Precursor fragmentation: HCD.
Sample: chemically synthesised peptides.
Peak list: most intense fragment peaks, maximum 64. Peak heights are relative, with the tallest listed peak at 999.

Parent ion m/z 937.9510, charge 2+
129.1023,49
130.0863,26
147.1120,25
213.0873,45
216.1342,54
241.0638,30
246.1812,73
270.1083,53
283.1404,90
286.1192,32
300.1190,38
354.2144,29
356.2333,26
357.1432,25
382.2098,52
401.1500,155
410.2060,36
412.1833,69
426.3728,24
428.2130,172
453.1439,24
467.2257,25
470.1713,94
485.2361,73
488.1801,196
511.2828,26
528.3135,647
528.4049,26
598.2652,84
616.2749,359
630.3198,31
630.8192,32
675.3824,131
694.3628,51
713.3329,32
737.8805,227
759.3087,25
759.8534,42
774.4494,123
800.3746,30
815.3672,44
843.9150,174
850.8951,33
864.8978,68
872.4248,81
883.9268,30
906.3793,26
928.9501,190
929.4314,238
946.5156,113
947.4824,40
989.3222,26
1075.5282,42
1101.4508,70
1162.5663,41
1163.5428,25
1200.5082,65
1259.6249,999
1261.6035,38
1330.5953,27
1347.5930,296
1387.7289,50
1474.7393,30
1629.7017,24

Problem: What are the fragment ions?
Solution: 147.11 [y1+ +K]; 246.18 [y2+ +V]; 528.31 [y5+ +PGQ]; 675.38 [y6+ +F]; 774.45 [y7+ +V]; 946.52 [y9+ +GD]; 1075.53 [y10+ +E]; 1162.57 [y11+ +S]; 1259.62 [y12+ +P]; 630.32 [y12++]; 1387.73 [y13+ +K]; 694.36 [y13++]; 1474.74 [y14+ +S]; 737.88 [y14++]; 843.92 [y16++ +PD]; 872.42 [y17++ +G]; 286.12 [b3+ +MGP]; 401.15 [b4+ +D]; 488.18 [b5+ +S]; 616.27 [b6+ +K]; 713.33 [b7+ +P]; 800.37 [b8+ +S]; 1101.45 [b11+ +EGD]; 1200.51 [b12+ +V]; 1347.59 [b13+ +F]; 1629.70 [b16+ +PGQ]; 815.37 [b16++]; 864.90 [b17++ +V]; 129.10 [y1-H2O+]; 130.09 [y1-NH3+]; 511.28 [y5-NH3+]; 470.17 [b5-H2O+]; 598.27 [b6-H2O+]; 928.95 [precursor-H2O++]; 929.43 [precursor-NH3++]; 213.09 [int PD]; 216.13 [int SK]; 270.11 [int GPD]; 283.14 [int PGQ]; 300.12 [int PDS]; 357.14 [int GPDS]; 382.21 [int PGQV]; 428.21 [int PDSK]; 630.82 [y12++ isotope]

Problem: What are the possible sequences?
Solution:
- MGPDSKPSEGDVFPGQVK - 99%

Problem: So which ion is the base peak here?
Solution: The peak at m/z 1259.6249 is assigned to y12+, which represents the last 12 residues (PSEGDVFPGQVK), charge 1+.

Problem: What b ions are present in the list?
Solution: b3, b4, b5, b6, b7, b8, b11, b12, b13, b16 and b17.

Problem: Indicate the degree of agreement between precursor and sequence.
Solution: That is an error of -0.3 ppm, since the calculated m/z is 937.9513.